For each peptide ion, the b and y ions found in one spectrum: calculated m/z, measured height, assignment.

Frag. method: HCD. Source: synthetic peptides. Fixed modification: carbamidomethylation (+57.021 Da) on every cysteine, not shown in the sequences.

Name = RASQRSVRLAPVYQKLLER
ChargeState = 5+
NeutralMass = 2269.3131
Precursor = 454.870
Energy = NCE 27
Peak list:
158.092; 0.010 "b3(2+)"
175.119; 0.143 "y1"
209.126; 0.007 "y3(2+)"
222.122; 0.016 "b4(2+)"
228.146; 0.009 "b2"
265.668; 0.130 "y4(2+)"
300.172; 0.020 "b5(2+)"
304.162; 0.171 "y2"
314.518; 0.038 "b8(3+)"
315.178; 0.009 "b3"
329.716; 0.078 "y5(2+)"
375.892; 0.094 "b10(3+)"
382.561; 0.031 "y9(3+)"
393.745; 0.010 "y6(2+)"
408.242; 0.033 "b11(3+)"
417.246; 0.803 "y3"
441.265; 0.723 "b12(3+)"
475.277; 0.040 "y7(2+)"
495.620; 0.993 "b13(3+)"
524.811; 0.023 "y8(2+)"
530.330; 0.739 "y4"
538.306; 1.000 "b14(3+)"
558.002; 0.013 "y14(3+)"
563.334; 0.013 "b10(2+)"
573.338; 0.067 "y9(2+)"
581.004; 0.494 "b15(3+)"
618.699; 0.022 "b16(3+)"
658.425; 0.193 "y5"
661.394; 0.075 "b12(2+)"
742.926; 0.070 "b13(2+)"
786.483; 0.017 "y6"
806.955; 0.025 "b14(2+)"

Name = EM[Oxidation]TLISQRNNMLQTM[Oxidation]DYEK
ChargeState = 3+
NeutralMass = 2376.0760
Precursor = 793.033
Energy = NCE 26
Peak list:
147.113; 0.057 "y1"
277.085; 0.132 "b2"
378.133; 0.094 "b3"
439.219; 0.063 "y3"
491.217; 0.059 "b4"
522.239; 0.019 "y8(2+)"
667.813; 0.025 "b11(2+)"
779.853; 0.087 "y12(2+)"
802.329; 0.146 "y6"
843.882; 0.131 "y13(2+)"
887.398; 1.000 "y14(2+)"
930.387; 0.151 "y7"
943.940; 0.592 "y15(2+)"
1000.482; 0.144 "y16(2+)"
1043.471; 0.173 "y8"
1051.006; 0.355 "y17(2+)"

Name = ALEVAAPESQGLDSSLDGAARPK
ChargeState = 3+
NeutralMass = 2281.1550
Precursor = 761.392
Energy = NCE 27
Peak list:
185.128; 0.193 "b2"
244.166; 0.023 "y2"
314.171; 0.234 "b3"
400.267; 0.008 "y3"
413.239; 0.079 "b4"
414.240; 0.019 "y8(2+)"
471.304; 0.011 "y4"
484.277; 0.080 "b5"
555.314; 0.063 "b6"
599.362; 0.072 "y6"
643.839; 0.006 "y13(2+)"
707.868; 0.013 "y14(2+)"
714.389; 0.016 "y7"
751.384; 0.053 "y15(2+)"
815.905; 0.020 "y16(2+)"
827.473; 0.008 "y8"
864.432; 1.000 "y17(2+)"
899.950; 0.425 "y18(2+)"
914.505; 0.007 "y9"
935.469; 0.470 "y19(2+)"
985.003; 0.187 "y20(2+)"
1001.537; 0.037 "y10"
1049.524; 0.114 "y21(2+)"
1116.564; 0.024 "y11"
1286.670; 0.020 "y13"
1501.760; 0.008 "y15"
1727.856; 0.006 "y17"

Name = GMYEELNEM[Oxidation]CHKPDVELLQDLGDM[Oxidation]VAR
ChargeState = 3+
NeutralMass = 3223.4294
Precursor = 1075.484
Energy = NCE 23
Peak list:
175.119; 0.288 "y1"
246.156; 0.196 "y2"
352.133; 0.306 "b3"
481.175; 0.160 "b4"
492.260; 0.426 "y4"
610.218; 0.325 "b5"
664.308; 0.553 "y6"
723.302; 0.274 "b6"
769.807; 0.204 "b12(2+)"
777.392; 0.714 "y7"
843.922; 0.398 "y15(2+)"
875.847; 0.329 "b14(2+)"
892.419; 0.555 "y8"
907.969; 0.348 "y16(2+)"
1020.478; 1.000 "y9"
1046.445; 0.302 "b17(2+)"
1102.987; 0.522 "b18(2+)"
1133.562; 0.458 "y10"
1167.016; 0.245 "b19(2+)"
1224.529; 0.517 "b20(2+)"
1246.646; 0.250 "y11"
1251.575; 0.248 "y21(2+)"
1308.117; 0.311 "y22(2+)"
1474.757; 0.245 "y13"

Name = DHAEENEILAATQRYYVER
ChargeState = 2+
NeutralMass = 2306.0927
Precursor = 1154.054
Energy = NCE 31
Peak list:
175.119; 0.078 "y1"
253.093; 0.037 "b2"
324.130; 0.014 "b3"
453.173; 0.024 "b4"
582.215; 0.018 "b5"
729.357; 0.014 "y5"
741.907; 0.015 "y12(2+)"
806.428; 0.010 "y13(2+)"
825.301; 0.036 "b7"
863.450; 0.079 "y14(2+)"
927.971; 0.074 "y15(2+)"
938.385; 0.025 "b8"
1028.011; 0.027 "y17(2+)"
1051.469; 0.018 "b9"
1066.998; 0.011 "b18(2+)"
1096.540; 1.000 "y18(2+)"
1122.506; 0.020 "b10"
1193.543; 0.014 "b11"
1482.806; 0.010 "y12"

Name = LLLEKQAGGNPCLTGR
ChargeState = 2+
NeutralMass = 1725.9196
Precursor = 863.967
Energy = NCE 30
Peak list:
175.119; 0.026 "y1"
227.175; 0.396 "b2"
232.140; 0.094 "y2"
333.188; 0.127 "y3"
340.259; 0.189 "b3"
446.272; 0.043 "y4"
469.302; 0.200 "b4"
597.397; 0.092 "b5"
606.303; 0.014 "y5"
629.820; 0.469 "y12(2+)"
694.341; 0.271 "y13(2+)"
703.356; 0.469 "y6"
725.456; 0.303 "b6"
750.883; 0.449 "y14(2+)"
796.493; 0.197 "b7"
807.425; 0.130 "y15(2+)"
817.398; 0.109 "y7"
853.514; 0.055 "b8"
874.420; 0.165 "y8"
910.536; 0.017 "b9"
931.441; 0.754 "y9"
1002.479; 0.938 "y10"
1024.579; 0.141 "b10"
1130.537; 1.000 "y11"
1258.632; 0.316 "y12"
1281.662; 0.016 "b12"
1387.675; 0.148 "y13"
1500.759; 0.055 "y14"

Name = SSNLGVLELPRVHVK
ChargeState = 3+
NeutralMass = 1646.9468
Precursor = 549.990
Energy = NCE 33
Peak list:
147.113; 0.155 "y1"
175.071; 0.120 "b2"
246.181; 0.106 "y2"
289.114; 0.212 "b3"
368.235; 0.014 "y6(2+)"
383.240; 0.020 "y3"
402.198; 0.048 "b4"
424.777; 0.063 "y7(2+)"
459.220; 0.013 "b5"
489.298; 0.071 "y8(2+)"
545.840; 0.366 "y9(2+)"
595.374; 0.158 "y10(2+)"
623.885; 1.000 "y11(2+)"
680.427; 0.256 "y12(2+)"
701.894; 0.030 "b13(2+)"
735.462; 0.197 "y6"
737.449; 0.134 "y13(2+)"
780.965; 0.023 "y14(2+)"
848.547; 0.076 "y7"
977.589; 0.093 "y8"
1090.673; 0.057 "y9"
1246.763; 0.023 "y11"